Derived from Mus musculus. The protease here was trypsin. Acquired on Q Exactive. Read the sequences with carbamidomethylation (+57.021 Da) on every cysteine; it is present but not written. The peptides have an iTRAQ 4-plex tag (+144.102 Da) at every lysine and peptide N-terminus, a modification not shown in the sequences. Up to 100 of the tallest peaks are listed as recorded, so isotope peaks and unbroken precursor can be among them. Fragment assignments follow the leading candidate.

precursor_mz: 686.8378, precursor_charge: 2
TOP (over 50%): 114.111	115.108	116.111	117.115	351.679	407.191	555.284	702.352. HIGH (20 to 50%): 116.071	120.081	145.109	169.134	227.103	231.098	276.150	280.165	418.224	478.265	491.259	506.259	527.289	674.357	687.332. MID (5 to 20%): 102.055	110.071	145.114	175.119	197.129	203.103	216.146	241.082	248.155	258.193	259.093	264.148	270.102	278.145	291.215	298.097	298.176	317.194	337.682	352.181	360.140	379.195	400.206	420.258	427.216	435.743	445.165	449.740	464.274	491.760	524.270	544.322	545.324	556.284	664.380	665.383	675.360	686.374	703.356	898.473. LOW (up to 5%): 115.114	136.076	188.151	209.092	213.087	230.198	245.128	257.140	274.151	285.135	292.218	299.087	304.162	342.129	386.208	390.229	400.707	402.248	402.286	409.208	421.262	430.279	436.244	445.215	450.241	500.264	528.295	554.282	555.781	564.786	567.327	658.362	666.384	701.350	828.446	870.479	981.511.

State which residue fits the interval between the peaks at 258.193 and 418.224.
The distance between the peaks is 160.031, which fits the residue mass of cysteine (C) with carbamidomethylation, 160.031.

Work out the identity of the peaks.
258.193 → b1
418.224 → b2
555.284 → b3
702.352 → b4
400.206 → b5++
898.473 → b6
449.740 → b6++
500.264 → b7++
564.786 → b8++
227.103 → y2-H2O
981.511 → b7-H2O
491.259 → b7-H2O++
230.198 → a1
390.229 → a2
527.289 → a3
674.357 → a4
870.479 → a6
280.165 → internal PVT-H2O
298.176 → internal PVT
342.129 → internal TEE-H2O
360.140 → internal TEE
427.216 → internal PVTE
445.165 → internal CHF
102.055 → immonium E
110.071 → immonium H
120.081 → immonium F
145.109 → intact tag
114.111 → reporter ion
115.108 → reporter ion
115.114 → reporter ion
116.111 → reporter ion
117.115 → reporter ion
400.707 → b5++ M+1
450.241 → b6++ M+1
491.760 → b7-H2O++ M+1
528.295 → a3 M+1
556.284 → b3 M+1
675.360 → a4 M+1
703.356 → b4 M+1

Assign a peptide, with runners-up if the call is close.
* LCHFPVTEEP (prob. 98%)

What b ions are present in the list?
b1, b2, b3, b4, b5, b6, b7 and b8.

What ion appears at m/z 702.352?
The signal at m/z 702.352 corresponds to b4, namely the first 4 residues (LCHF), charge 1+.